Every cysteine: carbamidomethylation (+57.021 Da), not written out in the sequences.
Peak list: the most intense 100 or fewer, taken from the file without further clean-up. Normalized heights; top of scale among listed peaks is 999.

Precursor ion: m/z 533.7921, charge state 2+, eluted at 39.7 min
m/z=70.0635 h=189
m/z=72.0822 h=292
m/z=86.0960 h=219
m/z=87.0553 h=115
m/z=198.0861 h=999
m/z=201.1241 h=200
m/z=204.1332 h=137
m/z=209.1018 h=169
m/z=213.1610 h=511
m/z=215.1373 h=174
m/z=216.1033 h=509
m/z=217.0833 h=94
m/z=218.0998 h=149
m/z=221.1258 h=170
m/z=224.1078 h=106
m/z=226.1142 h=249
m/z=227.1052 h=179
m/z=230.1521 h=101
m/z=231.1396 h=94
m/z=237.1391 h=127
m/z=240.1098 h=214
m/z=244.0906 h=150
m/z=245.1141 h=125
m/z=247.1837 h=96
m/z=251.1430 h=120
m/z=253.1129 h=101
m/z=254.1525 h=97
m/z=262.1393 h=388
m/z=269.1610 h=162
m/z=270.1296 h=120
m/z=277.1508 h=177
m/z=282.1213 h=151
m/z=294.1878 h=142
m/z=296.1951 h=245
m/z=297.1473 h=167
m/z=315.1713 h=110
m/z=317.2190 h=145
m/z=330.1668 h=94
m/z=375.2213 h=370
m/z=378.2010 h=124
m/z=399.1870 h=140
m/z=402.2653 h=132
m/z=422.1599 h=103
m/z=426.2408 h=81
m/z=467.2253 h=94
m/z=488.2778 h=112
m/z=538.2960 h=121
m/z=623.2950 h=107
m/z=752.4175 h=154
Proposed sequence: NTVTIYLDK
Estimated confidence: 98%
Mods: none
Chemical formula: C48H79N11O16
Theoretical neutral mass: 1065.5706 Da
Explained intensity: 35%
Cleavages seen: 5 of 8
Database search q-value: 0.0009
Protein: Complement C3 (C3, A0ABI8ASK7)
Neutral mass: 1065.570 Da
Order not shown by the fragments: N1-T2, T4-I5, D8-K9
Peak annotations: 72.0822 (imm(V)); 86.0960 (imm(L/I)); 87.0553 (a1); 198.0861 (b2-H2O); 245.1141 (y2-NH3); 262.1393 (y2); 315.1713 (b3); 375.2213 (y3); 378.2010 (internal TIY); 399.1870 (b4-NH3); 426.2408 (y7^2); 538.2960 (y4); 752.4175 (y6)

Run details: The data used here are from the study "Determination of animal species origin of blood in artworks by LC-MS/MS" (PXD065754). Experimental condition: extract: tryptic peptide digest. Digestion of the proteins employed trypsin. Instrument = timsTOF HT.